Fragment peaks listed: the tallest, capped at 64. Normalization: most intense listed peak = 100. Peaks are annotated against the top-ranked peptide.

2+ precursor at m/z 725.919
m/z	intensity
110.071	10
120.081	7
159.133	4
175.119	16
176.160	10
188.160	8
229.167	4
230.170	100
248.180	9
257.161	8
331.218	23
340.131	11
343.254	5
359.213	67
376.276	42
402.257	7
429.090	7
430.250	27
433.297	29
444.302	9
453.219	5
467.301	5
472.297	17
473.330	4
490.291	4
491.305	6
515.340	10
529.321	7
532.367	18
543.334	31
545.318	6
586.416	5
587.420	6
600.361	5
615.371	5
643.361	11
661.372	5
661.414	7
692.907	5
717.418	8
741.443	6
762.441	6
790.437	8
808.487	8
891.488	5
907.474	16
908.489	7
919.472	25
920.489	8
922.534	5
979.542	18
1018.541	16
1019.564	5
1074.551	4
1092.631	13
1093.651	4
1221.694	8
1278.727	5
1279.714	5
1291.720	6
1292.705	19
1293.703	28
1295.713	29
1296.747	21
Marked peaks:
ion	m/z
y1 +K(+229.16)	376.276
y2 +G	433.297
y3 +V	532.367
y4 +E	661.414
y7 +GNF	979.542
y8 +I	1092.631
b1 +(+229.16)-E	359.213
b2 +I	472.297
b3 +G	529.321
b4 +N	643.361
b5 +F	790.437
b6 +E	919.472
b7 +V	1018.541
y3-NH3	515.340
a1	331.218
a2	444.302
a4	615.371
a5	762.441
F immonium	120.081
cleaved tag	230.170
Rank 1: (+229.16)-EIGNFEVGK(+229.16) (prob. 99%)
Modified residues: a TMT 6/10/11-plex tag on the N-terminus and a TMT 6/10/11-plex tag on K9
Elemental formula: C60[13C]8H109N13[15N]2O19
Theoretical neutral mass: 1449.8233 Da
Explained intensity: 51%
Bond coverage: 8 of 8
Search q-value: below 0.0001
Protein match: Guanine deaminase (Gda, Q9WTT6)
Residues the ladder does not order: none

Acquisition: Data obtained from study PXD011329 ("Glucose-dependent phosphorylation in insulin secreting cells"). Sample organism: Rattus norvegicus. Recorded for this sample: strain: INS-1E; material: cell lysate; medium: Krebs-Ringer bicarbonate HEPES buffer; multiplexed conditions: high glucose 16.7 mM and low glucose 2.5 mM at 5, 30 and 60 min. Peptides were produced with trypsin as the protease. Measured on LTQ Orbitrap Elite.